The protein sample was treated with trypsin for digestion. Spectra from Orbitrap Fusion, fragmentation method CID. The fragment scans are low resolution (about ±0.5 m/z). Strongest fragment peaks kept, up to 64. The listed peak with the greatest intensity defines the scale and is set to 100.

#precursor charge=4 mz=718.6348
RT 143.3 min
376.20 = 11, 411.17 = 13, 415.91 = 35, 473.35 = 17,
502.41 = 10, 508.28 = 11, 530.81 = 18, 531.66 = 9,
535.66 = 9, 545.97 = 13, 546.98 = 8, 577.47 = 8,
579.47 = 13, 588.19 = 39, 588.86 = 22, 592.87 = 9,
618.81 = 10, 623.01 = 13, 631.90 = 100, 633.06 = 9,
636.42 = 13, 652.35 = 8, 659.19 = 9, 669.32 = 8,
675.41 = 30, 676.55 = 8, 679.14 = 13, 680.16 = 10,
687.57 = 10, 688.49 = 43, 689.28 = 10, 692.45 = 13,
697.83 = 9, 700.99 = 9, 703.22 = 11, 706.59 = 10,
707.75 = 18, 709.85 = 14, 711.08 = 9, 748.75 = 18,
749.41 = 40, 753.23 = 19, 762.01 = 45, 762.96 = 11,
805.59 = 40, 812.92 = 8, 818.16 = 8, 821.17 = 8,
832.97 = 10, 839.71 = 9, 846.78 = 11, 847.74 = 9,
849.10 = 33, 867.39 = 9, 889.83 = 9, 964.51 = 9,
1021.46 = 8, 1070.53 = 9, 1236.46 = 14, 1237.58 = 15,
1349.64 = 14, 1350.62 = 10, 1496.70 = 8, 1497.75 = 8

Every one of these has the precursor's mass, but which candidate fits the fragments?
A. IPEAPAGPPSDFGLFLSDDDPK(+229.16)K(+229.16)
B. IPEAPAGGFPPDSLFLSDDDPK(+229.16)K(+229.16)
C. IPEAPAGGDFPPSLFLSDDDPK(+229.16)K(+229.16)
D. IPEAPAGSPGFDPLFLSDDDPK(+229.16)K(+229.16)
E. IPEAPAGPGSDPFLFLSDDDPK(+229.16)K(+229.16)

Answer: A, IPEAPAGPPSDFGLFLSDDDPK(+229.16)K(+229.16).

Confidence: firm, 99%
Identified fragments:
376.20  y1+
411.17  b4+
415.91  y3++ or b9++
473.35  y4++
508.28  b5+
530.81  y5++
588.19  y6++
618.81  b13++
631.90  y7++
636.42  b7+
652.35  y13+++
675.41  b14++
688.49  y8++
748.75  b15++
762.01  y9++
805.59  b16++
849.10  b17++
1236.46  b13+
1349.64  b14+
1350.62  b14+ 13C
1496.70  b15+
1497.75  b15+ 13C